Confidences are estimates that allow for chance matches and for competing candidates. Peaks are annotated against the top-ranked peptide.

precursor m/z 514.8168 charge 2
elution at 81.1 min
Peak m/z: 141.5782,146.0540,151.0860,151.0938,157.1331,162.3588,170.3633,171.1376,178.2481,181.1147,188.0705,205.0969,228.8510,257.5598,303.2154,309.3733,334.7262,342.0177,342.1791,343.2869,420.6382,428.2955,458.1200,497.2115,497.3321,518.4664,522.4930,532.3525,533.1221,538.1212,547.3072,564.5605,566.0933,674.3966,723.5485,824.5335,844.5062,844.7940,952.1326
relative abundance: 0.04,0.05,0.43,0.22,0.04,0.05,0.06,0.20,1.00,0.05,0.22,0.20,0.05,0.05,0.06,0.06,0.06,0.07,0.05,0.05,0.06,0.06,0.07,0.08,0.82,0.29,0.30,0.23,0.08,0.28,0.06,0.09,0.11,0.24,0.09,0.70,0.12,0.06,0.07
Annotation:
y1	205.10
y5	674.40
y7	844.51
b8	824.53
a2	157.13
Putative peptide: ALAVLRSLW (0.90)
Modified residues: none
Share of listed intensity explained: 19%
Backbone bonds with an ion: 3 of 8
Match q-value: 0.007
Organism: Homo sapiens

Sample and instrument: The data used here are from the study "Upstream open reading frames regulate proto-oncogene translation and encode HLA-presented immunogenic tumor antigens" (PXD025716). The sample originates from Homo sapiens. The workflow contained no protease digestion step. Precursor fragmentation: CID.